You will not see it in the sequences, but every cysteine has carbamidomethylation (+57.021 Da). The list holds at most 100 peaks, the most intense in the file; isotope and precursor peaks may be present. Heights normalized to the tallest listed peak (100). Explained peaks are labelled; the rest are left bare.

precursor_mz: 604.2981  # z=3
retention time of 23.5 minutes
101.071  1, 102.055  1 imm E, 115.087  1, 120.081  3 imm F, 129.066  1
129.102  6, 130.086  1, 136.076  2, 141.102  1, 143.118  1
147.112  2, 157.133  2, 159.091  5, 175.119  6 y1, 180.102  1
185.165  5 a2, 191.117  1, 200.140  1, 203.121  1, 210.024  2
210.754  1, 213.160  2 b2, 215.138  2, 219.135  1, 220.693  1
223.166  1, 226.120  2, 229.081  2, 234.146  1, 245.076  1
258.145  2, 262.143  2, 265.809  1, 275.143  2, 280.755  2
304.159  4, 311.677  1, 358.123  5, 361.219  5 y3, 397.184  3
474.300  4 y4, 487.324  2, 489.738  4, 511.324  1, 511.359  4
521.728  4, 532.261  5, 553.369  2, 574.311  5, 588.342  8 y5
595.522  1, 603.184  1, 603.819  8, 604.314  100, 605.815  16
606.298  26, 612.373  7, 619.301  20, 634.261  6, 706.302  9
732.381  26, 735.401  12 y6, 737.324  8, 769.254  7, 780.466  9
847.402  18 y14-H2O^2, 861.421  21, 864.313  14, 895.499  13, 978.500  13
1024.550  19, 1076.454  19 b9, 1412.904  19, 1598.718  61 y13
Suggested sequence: VISREECSDFNLVSR
Estimated confidence: 0.90
PTMs: only the fixed ones; Molecular formula: C75H123N23O27S; Calculated monoisotopic mass: 1809.8679 Da; Explained intensity: 25%; Cleavages seen: 6 of 14; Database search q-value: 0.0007; From protein: Uncharacterized protein (CHLRE_02g075900v5, A8IA26); Protein's organism: Chlamydomonas reinhardtii; Precursor neutral mass: 1809.872 Da

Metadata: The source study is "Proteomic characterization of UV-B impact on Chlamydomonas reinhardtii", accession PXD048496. Derived from Chlamydomonas reinhardtii. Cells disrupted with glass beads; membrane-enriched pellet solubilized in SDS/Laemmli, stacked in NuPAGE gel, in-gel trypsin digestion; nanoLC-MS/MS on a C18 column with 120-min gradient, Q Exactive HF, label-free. Recorded for this sample: material: cells, membrane-enriched pellet; treatment: UV-B; time: 16 h; medium: High Salt Medium. enzyme=trypsin. Acquired on Q Exactive HF.